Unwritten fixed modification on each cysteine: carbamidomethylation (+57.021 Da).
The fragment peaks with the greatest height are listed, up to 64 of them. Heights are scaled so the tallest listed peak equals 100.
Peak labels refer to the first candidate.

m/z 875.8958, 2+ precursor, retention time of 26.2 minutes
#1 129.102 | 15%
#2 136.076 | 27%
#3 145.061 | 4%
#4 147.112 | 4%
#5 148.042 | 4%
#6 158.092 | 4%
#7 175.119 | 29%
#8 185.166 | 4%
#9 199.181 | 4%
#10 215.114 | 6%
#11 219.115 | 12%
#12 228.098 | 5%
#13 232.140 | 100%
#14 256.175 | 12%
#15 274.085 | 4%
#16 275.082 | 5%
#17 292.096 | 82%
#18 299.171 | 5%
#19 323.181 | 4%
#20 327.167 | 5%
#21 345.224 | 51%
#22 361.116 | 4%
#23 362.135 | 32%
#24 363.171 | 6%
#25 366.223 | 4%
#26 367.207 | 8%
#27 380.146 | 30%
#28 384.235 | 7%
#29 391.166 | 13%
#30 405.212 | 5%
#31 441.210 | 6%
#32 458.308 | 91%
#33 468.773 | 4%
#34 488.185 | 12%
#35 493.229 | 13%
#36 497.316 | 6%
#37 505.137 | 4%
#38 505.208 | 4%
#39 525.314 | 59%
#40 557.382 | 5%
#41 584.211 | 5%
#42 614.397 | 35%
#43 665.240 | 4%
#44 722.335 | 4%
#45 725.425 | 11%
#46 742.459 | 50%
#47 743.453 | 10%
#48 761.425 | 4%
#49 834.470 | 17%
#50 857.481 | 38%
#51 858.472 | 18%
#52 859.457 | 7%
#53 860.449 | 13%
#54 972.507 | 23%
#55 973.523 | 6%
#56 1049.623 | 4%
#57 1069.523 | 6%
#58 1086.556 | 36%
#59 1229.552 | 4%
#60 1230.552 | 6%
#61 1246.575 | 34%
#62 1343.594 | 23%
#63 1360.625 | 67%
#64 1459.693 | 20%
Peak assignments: y(1) +R 175.119, y(2) +G 232.140, y(3) +L 345.224, y(4) +L 458.308, y(5) +V 557.382, y(6) +G 614.397, y(7) +Q 742.459, y(8) +D 857.481, y(9) +D 972.507, y(10) +N 1086.556, y(11) +C 1246.575, y(12) +N 1360.625, y(13) +V 1459.693, b(2) +SG 145.061, b(3) +M(ox) 292.096, b(4) +V 391.166, b(5) +N 505.208, b(6) +C 665.240, y(1)-NH3 158.092, y(2)-NH3 215.114, y(7)-NH3 725.425, y(10)-NH3 1069.523, y(11)-NH3 1229.552, y(12)-NH3 1343.594, b(3)-CH4SO 228.098, b(3)-H2O 274.085, b(4)-CH4SO 327.167, b(5)-CH4SO 441.210, b(5)-NH3 488.185, a(4) 363.171, NC internal 275.082, CNDD internal 505.137
Best candidate: SGM(ox)VNCNDDQGVLLGR (prob. 99%)
PTMs: oxidation on M3; Monoisotopic mass: 1749.7774 Da; Error: -0.2 ppm; Bond coverage: 14 of 15; From protein: Protein-glutamine gamma-glutamyltransferase 2 (TGM2, P21980); Position in protein: 225-240; Neutral mass: 1749.777 Da

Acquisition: Species sampled: Homo sapiens. Sample conditions: material: lung tissue; clinical group: lung squamous cell carcinoma tumor; method: label-free LC-MS/MS, Q Exactive, basic reversed-phase fractionation; fraction: bRPLC fraction 07. Ion dissociation was performed by HCD.